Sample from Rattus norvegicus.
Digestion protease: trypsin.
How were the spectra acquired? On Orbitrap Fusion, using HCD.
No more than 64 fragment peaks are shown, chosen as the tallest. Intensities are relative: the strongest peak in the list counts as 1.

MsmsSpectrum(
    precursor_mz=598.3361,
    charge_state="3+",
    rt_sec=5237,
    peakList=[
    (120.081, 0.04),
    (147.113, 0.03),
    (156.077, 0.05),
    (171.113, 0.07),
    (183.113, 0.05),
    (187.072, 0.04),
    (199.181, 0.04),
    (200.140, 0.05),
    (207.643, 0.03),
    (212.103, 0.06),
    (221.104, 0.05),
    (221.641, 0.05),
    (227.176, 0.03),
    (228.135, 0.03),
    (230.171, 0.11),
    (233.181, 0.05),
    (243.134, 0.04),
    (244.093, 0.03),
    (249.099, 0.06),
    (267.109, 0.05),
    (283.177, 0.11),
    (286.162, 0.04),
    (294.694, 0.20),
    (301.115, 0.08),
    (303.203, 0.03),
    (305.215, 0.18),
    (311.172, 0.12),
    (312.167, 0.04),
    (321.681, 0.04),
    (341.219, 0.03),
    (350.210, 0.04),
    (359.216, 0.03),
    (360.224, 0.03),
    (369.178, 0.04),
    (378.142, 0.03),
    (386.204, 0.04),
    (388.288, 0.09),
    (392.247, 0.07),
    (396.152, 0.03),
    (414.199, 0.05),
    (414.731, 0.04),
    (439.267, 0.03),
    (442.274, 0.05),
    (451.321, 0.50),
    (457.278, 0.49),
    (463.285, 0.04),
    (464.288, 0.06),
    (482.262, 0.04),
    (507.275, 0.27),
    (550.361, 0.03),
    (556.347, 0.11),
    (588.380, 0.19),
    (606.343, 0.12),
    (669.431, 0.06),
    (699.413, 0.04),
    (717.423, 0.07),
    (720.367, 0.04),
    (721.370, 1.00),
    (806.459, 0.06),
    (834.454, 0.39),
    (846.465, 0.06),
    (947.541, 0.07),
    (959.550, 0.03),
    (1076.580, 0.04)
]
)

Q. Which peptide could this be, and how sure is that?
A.
* [TMTpro]-SDVDLLEEHK[TMTpro] (confidence 0.99)

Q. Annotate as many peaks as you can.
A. int LL-CO = 199.18 | int LL = 227.18 | int LE = 243.13 | int EH-H2O = 249.10 | int EH = 267.11 | y2(2+) = 294.69 | tag ion = 305.22 | y3-H2O(2+) = 350.21 | y3(2+) = 359.22 | int EEH-H2O = 378.14 | b1 = 392.25 | int EEH = 396.15 | y4-H2O(2+) = 414.73 | y1 = 451.32 | b2 = 507.28 | y2 = 588.38 | b3 = 606.34 | y3-H2O = 699.41 | y3 = 717.42 | b4 = 721.37 | a5 = 806.46 | b5 = 834.45 | y4 = 846.47 | b6 = 947.54 | y5 = 959.55 | b7 = 1076.58

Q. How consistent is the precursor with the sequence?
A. Expected m/z 598.3361; deviation +0.1 ppm.

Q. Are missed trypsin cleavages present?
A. The peptide contains none.

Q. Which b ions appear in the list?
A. b1, b2, b3, b4, b5, b6 and b7.

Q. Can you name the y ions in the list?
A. y1, y2, y3, y4 and y5.